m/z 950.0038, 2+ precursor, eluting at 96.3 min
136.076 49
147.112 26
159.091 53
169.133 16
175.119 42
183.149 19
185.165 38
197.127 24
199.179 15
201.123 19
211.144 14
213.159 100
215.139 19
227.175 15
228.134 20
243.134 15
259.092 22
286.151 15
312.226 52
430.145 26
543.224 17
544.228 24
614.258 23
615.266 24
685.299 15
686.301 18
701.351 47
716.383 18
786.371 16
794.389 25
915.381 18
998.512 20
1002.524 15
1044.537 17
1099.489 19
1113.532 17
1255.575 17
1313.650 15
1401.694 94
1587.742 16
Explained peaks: [(147.112, "y1"), (1401.694, "y11"), (701.351, "y11(2+)"), (794.389, "y12(2+)"), (213.159, "b2"), (312.226, "b3"), (185.165, "a2"), (228.134, "internal LN"), (159.091, "immonium W")]
Top candidate: VLVWPMEFSHWLNLK [very likely, 85%] / something unlisted [long shot, 15%]
PTMs: none | Monoisotopic mass: 1897.9913 Da | Mass error: +0.9 ppm | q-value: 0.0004 | Source protein: UDP-glucuronosyltransferase (Ugt2b34, Q8K154) | Location: 28-42 | Taxon: Mus musculus | Measured neutral mass: 1897.993 Da

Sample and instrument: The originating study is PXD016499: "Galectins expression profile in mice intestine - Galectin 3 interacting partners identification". Derived from Mus musculus. Conditions of this sample: strain: C57BL/6; material: jejunum enterocytes. Proteins were digested with trypsin. The fragments were produced by HCD.